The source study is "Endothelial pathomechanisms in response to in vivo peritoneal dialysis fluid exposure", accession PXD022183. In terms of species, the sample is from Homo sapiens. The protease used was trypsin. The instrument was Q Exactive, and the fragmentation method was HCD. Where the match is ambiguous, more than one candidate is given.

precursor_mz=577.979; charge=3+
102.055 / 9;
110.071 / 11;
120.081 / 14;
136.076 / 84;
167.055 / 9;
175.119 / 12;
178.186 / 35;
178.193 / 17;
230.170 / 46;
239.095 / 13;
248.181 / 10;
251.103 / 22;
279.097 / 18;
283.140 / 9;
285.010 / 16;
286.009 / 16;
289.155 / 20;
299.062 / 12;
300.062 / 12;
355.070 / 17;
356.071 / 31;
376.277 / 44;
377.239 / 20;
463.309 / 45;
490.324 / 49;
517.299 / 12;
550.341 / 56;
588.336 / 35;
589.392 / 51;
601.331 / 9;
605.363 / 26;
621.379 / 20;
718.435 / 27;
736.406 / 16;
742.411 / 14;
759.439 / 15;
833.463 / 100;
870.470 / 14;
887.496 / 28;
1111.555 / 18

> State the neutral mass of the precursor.
The expression (m/z − 1.00728) × 3 evaluates to 1730.915 Da.

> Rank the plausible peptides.
1. (+229.16)-FLVEDYDASSK(+229.16) (confident, 99%)

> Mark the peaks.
[(102.06, "imm(E)"), (120.08, "imm(F)"), (136.08, "imm(Y)"), (230.17, "cleaved tag"), (251.10, "internal-DY-CO"), (279.10, "internal-DY"), (376.28, "y1"), (377.24, "b1"), (463.31, "y2"), (490.32, "b2"), (550.34, "y3"), (589.39, "b3"), (621.38, "y4"), (718.44, "b4"), (736.41, "y5"), (833.46, "b5"), (1111.56, "b7")]

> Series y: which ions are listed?
y1, y2, y3, y4 and y5.

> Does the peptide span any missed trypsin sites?
Count: 0.

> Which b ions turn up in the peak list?
b1, b2, b3, b4, b5 and b7.

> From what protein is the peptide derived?
1-phosphatidylinositol 4,5-bisphosphate phosphodiesterase delta-1 (PLCD1, P51178), residues 702 to 712.